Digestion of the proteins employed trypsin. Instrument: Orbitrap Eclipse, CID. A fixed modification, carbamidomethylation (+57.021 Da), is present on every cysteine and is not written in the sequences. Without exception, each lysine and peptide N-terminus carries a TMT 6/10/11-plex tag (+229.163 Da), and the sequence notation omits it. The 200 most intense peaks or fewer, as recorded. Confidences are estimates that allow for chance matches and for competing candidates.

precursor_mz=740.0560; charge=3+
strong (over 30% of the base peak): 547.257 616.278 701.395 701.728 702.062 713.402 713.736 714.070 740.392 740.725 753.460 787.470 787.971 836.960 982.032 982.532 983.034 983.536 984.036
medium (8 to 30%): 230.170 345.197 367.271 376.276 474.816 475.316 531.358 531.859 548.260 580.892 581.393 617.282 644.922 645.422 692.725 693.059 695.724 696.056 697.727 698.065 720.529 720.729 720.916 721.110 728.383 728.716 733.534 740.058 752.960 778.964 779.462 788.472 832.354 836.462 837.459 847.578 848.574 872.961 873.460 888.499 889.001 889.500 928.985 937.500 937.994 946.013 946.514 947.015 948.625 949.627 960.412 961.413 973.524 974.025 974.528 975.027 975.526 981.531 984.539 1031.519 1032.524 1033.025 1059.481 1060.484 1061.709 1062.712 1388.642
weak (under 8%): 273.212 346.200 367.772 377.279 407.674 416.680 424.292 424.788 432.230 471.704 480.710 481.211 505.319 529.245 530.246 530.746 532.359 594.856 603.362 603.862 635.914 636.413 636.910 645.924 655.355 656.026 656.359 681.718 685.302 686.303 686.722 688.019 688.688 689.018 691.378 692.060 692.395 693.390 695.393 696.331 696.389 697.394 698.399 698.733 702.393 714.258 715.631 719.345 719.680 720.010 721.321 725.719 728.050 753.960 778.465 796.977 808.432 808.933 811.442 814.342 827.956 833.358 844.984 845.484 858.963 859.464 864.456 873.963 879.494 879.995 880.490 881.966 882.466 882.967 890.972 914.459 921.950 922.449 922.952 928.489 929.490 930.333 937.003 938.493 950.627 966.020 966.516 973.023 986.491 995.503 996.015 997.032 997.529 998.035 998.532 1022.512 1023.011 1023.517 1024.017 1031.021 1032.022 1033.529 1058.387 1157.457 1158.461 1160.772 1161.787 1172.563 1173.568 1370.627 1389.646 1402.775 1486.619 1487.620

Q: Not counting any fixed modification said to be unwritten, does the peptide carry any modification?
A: Reportable modification: yes; phosphorylation on S4.

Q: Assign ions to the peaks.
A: y1 +K at 376.276, y2 +K at 733.534, y2++ at 367.271, y3 +N at 847.578, y3++ at 424.292, y4 +T at 948.625, y4++ at 474.816, y5 +L at 1061.709, y5++ at 531.358, y6 +V at 1160.772, y6++ at 580.892, y7++ +Q at 644.922, y9++ +SE at 752.960, y10++ +S[+79.9663] at 836.462, b1 +D at 345.197, b2 +S at 432.230, b3 +D at 547.257, b4 +S[+79.9663] at 714.258, b6 +SE at 930.333, b7 +Q at 1058.387, b8 +V at 1157.457, b12++ at 921.950, y7-H2O++ at 635.914, y7-NH3++ at 636.413, y10-H3PO4++ at 787.470, y11-H3PO4++ at 844.984, y12-H3PO4++ at 888.499, y12-H2O++ at 928.489, b3-H2O at 529.245, b4-H3PO4 at 616.278, b6-H3PO4 at 832.354, b7-H3PO4 at 960.412, b8-H3PO4 at 1059.481, b9-H3PO4 at 1172.563, b12-H3PO4++ at 872.961, parent+++ at 740.058, tag ion at 230.170, b1 13C at 346.200, y2++ 13C at 367.772, y1 13C at 377.279, y4++ 13C at 475.316, y5++ 13C at 531.859, y5++ 13C2 at 532.359, b3 13C at 548.260, y6++ 13C at 581.393, b4-H3PO4 13C at 617.282, y7-NH3++ 13C at 636.910, y7++ 13C at 645.422, y7++ 13C2 at 645.924, y9++ 13C at 753.460, y9++ 13C2 at 753.960, y10-H3PO4++ 13C at 787.971, y10-H3PO4++ 13C2 at 788.472, b6-H3PO4 13C at 833.358, y10++ 13C at 836.960, y10++ 13C2 at 837.459, y3 13C at 848.574, b12-H3PO4++ 13C at 873.460, b12-H3PO4++ 13C2 at 873.963, y12-H3PO4++ 13C at 889.001, y12-H3PO4++ 13C2 at 889.500, y4 13C at 949.627, y4 13C2 at 950.627, b7-H3PO4 13C at 961.413, b8-H3PO4 13C at 1060.484, y5 13C at 1062.712, b8 13C at 1158.461, b9-H3PO4 13C at 1173.568

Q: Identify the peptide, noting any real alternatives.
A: DSDS[+79.9663]SEQVLTNKK, probability 85%; or DSDSS[+79.9663]EQVLTNKK, probability 15%
Localization is not certain.

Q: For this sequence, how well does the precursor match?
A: Using the theoretical m/z of 740.0572, one obtains an error of -1.7 ppm.

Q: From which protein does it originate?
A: cAMP-dependent protein kinase catalytic subunit (PF3D7_0934800, Q7K6A0), residues 14 to 26.